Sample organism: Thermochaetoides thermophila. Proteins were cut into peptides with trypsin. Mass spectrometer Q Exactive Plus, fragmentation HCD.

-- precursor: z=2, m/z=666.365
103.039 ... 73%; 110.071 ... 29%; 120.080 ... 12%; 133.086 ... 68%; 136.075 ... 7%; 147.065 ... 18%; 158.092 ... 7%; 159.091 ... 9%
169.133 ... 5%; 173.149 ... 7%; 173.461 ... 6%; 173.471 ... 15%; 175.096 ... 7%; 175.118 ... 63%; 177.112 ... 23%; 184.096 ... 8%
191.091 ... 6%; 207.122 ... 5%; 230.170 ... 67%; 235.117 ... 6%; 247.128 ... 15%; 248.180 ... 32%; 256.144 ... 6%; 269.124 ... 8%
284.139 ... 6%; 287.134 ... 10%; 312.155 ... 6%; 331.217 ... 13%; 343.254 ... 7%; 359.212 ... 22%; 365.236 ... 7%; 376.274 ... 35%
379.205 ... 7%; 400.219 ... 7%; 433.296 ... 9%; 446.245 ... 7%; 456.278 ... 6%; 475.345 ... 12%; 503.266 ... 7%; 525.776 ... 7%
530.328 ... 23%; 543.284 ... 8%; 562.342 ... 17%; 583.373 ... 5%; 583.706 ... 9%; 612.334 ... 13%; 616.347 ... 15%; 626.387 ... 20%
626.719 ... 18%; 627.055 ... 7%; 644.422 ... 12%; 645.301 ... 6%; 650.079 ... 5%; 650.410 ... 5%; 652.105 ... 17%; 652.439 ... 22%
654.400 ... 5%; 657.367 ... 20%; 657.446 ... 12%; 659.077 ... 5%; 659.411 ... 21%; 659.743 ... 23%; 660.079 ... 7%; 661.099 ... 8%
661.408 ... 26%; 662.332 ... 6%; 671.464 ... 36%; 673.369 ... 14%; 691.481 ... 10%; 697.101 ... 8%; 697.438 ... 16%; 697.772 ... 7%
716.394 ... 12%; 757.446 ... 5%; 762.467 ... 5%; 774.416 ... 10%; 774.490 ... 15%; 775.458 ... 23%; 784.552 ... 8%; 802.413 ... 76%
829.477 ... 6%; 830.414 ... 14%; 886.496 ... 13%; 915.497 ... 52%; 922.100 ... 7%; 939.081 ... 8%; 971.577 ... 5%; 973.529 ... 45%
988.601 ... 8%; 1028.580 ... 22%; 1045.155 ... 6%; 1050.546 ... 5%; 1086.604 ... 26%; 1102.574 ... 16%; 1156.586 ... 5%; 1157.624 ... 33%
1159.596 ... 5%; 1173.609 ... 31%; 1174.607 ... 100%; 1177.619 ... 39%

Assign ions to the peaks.
158.092 y(1)-NH3+ | 175.118 y(1)+ | 230.170 tag ion | 287.134 y(2)-NH3+ | 331.217 a(1)+ | 359.212 b(1)+ | 400.219 y(3)-NH3+ | 446.245 b(2)+ | 503.266 b(3)+ | 530.328 y(4)+ | 616.347 b(4)+ | 657.367 prec-H2O++ | 673.369 b(5)+ | 716.394 y(6)+ | 774.416 a(6)+ | 802.413 b(6)+ | 829.477 y(7)+ | 886.496 y(8)+ | 915.497 b(7)+ | 973.529 y(9)+ | 1028.580 b(8)+ | 1157.624 b(9)+

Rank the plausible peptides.
  [TMT6plex]-ESGLGELLER (probable, 90%)

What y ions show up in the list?
y1, y4, y6, y7, y8 and y9.

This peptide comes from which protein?
Uncharacterized protein (CTHT_0067290, G0SGR5, Chaetomium thermophilum), residues 114 to 123.

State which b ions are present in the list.
b1, b2, b3, b4, b5, b6, b7, b8 and b9.